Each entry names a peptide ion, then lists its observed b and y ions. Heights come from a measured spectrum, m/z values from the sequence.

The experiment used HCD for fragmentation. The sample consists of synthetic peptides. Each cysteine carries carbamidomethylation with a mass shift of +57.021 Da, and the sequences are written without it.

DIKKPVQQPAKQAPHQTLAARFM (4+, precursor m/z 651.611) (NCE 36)
150.06  1948 = y1+
229.12  1606 = b2+
297.13  915 = y2+
405.25  517 = b7++
469.28  978 = b8++
485.31  1071 = b4+
524.26  2480 = y4+
537.78  1332 = y9++
556.30  2266 = y15+++
556.32  2266 = b15+++
586.31  3027 = y10++
595.30  5205 = y5+
599.00  727 = b16+++
621.82  1083 = y11++
632.69  518 = b17+++
681.43  606 = b6+
685.85  560 = y12++
707.05  5732 = y19+++
708.39  4639 = y6+
749.90  2610 = y13++
785.42  1890 = y14++
792.44  1533 = y21+++
809.43  8477 = y7+
833.95  10000 = y15++
897.98  615 = y16++
937.49  4583 = y8+
1060.07  775 = y19++
1074.55  917 = y9+
1171.60  3677 = y10+
1242.64  1313 = y11+

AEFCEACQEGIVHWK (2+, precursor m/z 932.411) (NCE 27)
201.09  2129 = b2+
333.19  6206 = y2+
470.25  8086 = y3+
569.32  4387 = y4+
708.27  1531 = b6+
739.42  1838 = y6+
758.84  5151 = y12++
832.37  10000 = y13++
868.47  2003 = y7+
1156.56  6812 = y9+
1227.59  7808 = y10+
1356.64  5156 = y11+

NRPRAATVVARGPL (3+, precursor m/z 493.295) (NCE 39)
132.10  431 = y1+
229.15  3879 = y2+
262.66  2471 = b4++
271.15  1719 = b2+
286.18  1473 = y3+
298.17  304 = b5++
306.70  274 = y6++
333.69  420 = b6++
384.22  932 = b7++
433.75  2350 = b8++
442.27  1019 = y9++
442.28  1019 = y4+
483.29  3489 = b9++
513.31  6177 = y5+
518.80  1931 = b10++
595.34  1230 = b5+
596.85  353 = b11++
604.37  7510 = y12++
612.38  10000 = y6+
666.38  230 = b6+
711.45  3379 = y7+
812.50  1976 = y8+
866.50  218 = b8+
883.54  775 = y9+
954.57  934 = y10+
1036.60  253 = b10+

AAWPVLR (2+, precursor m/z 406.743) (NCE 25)
143.08  592 = b2+
175.12  237 = y1+
242.67  985 = y4++
288.20  211 = y2+
329.16  447 = b3+
335.71  1752 = y5++
387.27  352 = y3+
426.21  42 = b4+
484.32  10000 = y4+
670.40  1753 = y5+
741.44  157 = y6+

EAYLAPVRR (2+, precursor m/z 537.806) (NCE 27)
175.12  5308 = y1+
201.09  2327 = b2+
264.17  1536 = y4++
299.69  1431 = y5++
356.23  1824 = y6++
364.15  4622 = b3+
430.29  312 = y3+
437.77  3723 = y7++
473.29  10000 = y8++
477.23  1753 = b4+
527.34  7935 = y4+
548.27  728 = b5+
598.38  4407 = y5+
711.46  1738 = y6+
874.53  673 = y7+
900.49  3931 = b8+
945.56  358 = y8+